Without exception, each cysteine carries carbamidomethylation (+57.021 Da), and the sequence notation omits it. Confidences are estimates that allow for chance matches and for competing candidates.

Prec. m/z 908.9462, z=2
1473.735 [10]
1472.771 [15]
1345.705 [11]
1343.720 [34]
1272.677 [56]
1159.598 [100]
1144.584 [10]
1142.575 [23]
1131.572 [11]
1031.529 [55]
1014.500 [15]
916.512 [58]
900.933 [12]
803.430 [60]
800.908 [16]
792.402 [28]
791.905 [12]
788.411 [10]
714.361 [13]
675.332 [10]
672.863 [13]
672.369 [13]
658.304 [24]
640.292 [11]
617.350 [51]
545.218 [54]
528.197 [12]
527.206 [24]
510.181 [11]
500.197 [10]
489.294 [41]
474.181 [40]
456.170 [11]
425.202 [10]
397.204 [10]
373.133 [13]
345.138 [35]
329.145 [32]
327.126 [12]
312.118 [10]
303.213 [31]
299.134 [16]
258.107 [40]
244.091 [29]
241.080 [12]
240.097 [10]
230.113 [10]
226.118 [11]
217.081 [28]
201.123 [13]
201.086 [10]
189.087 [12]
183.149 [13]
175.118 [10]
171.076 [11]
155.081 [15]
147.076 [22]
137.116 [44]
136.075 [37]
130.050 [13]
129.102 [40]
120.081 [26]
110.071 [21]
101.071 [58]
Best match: TDQEAIQDLWQWRK
Estimated confidence: high, 99%
Competing matches: n/a
PTMs: none | Molecular formula: C81H121N23O25 | Precursor error: -6.9 ppm | Matched intensity: 73% | Cleavages seen: 11 of 13 | Neutral mass: 1815.878 Da | Order not fixed by the main ion series: T1-D2, R13-K14
Identified fragments: imm Q at 101.071; y1-H2O at 129.102; a2 at 189.087; internal-EA at 201.086; b2 at 217.081; internal-QE-CO at 230.113; internal-QE-H2O at 240.097; internal-DQ at 244.091; internal-QE at 258.107; y2 at 303.213; b3-H2O at 327.126; internal-QEA at 329.145; b3 at 345.138; internal-DQE at 373.133; b4-H2O at 456.170; b4 at 474.181; y3 at 489.294; b5-H2O at 527.206; b5-NH3 at 528.197; b5 at 545.218; y4 at 617.350; b6-H2O at 640.292; b6 at 658.304; y10(2+) at 672.369; y12-H2O(2+) at 791.905; y12-NH3(2+) at 792.402; y12(2+) at 800.908; y5 at 803.430; y6 at 916.512; y7-NH3 at 1014.500; y7 at 1031.529; y8-NH3 at 1142.575; y8 at 1159.598; y9 at 1272.677; y10 at 1343.720; y11 at 1472.771

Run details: Sample organism: Homo sapiens. Conditions of this sample: material: cell lysate; method: SILAC, Q Exactive; silac pair: MCF-10A vs MCF-7. Fragment ions were generated by HCD.